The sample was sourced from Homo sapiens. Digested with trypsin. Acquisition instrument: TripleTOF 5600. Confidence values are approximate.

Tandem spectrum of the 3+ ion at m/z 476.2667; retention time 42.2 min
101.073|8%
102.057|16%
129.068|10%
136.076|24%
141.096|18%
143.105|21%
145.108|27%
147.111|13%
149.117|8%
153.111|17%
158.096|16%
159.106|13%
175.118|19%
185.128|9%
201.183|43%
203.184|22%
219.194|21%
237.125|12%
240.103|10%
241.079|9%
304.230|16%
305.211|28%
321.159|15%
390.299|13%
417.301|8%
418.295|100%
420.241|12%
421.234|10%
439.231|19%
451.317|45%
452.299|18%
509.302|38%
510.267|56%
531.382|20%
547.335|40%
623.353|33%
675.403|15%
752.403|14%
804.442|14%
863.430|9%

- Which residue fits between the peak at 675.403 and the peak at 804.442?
  The interval measures 129.039 and matches glutamate (E), residue mass 129.043.

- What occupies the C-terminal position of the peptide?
  It is arginine (R).

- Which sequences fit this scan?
  1. (itraq8)-LEQEIATYR | almost certain, 99%

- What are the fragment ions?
  imm(E): 102.057
imm(Y): 136.076
y1: 175.118
internal IA: 185.128
cleaved tag: 305.211
y2-NH3: 321.159
a1: 390.299
b1: 418.295
y3: 439.231
y4: 510.267
b2: 547.335
y5: 623.353
b3: 675.403
y6: 752.403
b4: 804.442
y7-NH3: 863.430

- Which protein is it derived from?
  Keratin, type I cytoskeletal 20 (KRT20, P35900), residues 363 to 371 (other genes whose proteins hold it: 7).

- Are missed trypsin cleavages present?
  Zero.

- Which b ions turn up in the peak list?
  b1, b2, b3 and b4.